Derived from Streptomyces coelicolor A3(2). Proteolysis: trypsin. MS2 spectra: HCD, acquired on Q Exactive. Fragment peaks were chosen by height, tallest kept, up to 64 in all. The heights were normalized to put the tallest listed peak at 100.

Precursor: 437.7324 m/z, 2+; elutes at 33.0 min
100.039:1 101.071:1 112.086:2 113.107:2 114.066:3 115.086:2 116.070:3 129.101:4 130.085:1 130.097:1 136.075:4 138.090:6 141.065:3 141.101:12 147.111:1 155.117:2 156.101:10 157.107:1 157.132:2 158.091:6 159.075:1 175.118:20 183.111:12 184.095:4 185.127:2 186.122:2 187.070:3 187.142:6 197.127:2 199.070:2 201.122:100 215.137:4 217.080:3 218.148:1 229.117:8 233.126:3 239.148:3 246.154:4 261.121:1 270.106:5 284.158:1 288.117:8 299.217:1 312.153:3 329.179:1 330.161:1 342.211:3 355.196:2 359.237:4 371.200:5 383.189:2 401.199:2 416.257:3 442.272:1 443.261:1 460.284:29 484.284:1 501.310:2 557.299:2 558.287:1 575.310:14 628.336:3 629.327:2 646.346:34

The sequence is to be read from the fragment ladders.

The precursor's neutral mass is 873.450 Da, given m/z 437.7324 and charge 2+.

The y series is read from the C-terminus and starts from water plus a proton (19.018):
y1 175.118: +156.100 = R
y2 246.154: +71.036 = A
y3 359.237: +113.083 = L/I
y4 460.284: +101.047 = T
y5 575.310: +115.026 = D
y6 646.346: +71.036 = A
Spacing between the final y ion and MH+: 228.11 = maybe D + L/I, or E + V, or M + P; order not shown

Partial sequence: <228.11>ADTLAR. I and L are not distinguished.

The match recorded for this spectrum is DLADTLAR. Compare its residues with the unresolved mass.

228.11: DL, 228.111 by calculation
The whole peptide comes to 873.456 Da, against 873.450 measured.

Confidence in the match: 0.99
Ion assignments:
- 201.122: a2
- 646.346: y6
- 460.284: y4
- 175.118: y1
- 575.310: y5
- 229.117: b2
- 288.117: int ADT
- 158.091: y1-NH3
- 187.142: int TL-CO
- 270.106: int ADT-H2O
- 246.154: y2
- 359.237: y3
- 215.137: int TL
- 187.070: int AD
- 312.153: int DTL-H2O
- 628.336: y6-H2O
- 217.080: int DT
- 342.211: y3-NH3
- 157.132: int LA-CO
- 112.086: immonium R-NH3
- 557.299: y5-H2O
- 199.070: int DT-H2O
- 401.199: int LADT
- 185.127: int LA
- 197.127: int TL-H2O
- 629.327: y6-NH3
- 157.107: y1-H2O
- 159.075: int AD-CO
- 330.161: int DTL
- 442.272: y4-H2O
- 558.287: y5-NH3
- 443.261: y4-NH3